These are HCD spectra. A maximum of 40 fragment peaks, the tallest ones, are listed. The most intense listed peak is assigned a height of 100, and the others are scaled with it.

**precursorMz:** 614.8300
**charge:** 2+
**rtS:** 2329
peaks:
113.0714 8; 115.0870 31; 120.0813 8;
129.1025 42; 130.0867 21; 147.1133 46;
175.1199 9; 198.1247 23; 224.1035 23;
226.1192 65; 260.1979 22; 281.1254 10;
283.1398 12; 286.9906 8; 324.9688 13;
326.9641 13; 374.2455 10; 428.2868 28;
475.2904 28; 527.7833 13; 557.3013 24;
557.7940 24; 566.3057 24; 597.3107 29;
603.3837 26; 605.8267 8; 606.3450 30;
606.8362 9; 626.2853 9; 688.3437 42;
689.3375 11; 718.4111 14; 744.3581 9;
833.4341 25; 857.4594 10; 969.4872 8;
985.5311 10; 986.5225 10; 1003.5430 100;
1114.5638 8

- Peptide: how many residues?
  11 amino acid residues.

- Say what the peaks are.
  129.1025 = y1-18, 130.0867 = y1-17, 147.1133 = y1, 198.1247 = a2, 226.1192 = b2, 260.1979 = y2, 283.1398 = b3, 374.2455 = y3, 475.2904 = y4, 557.3013 = y10-18^2, 557.7940 = y10-17^2, 566.3057 = y10^2, 603.3837 = y5, 605.8267 = precursor-18^2, 626.2853 = b6, 718.4111 = y6, 833.4341 = y7, 985.5311 = y9-18, 986.5225 = y9-17, 1003.5430 = y9

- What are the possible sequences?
  PQGLDDKTNIK
Certainty: firm

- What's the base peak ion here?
  The signal at m/z 1003.5430 corresponds to y9, namely the last 9 residues (GLDDKTNIK), charge 1+.

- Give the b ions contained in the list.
  b2, b3 and b6.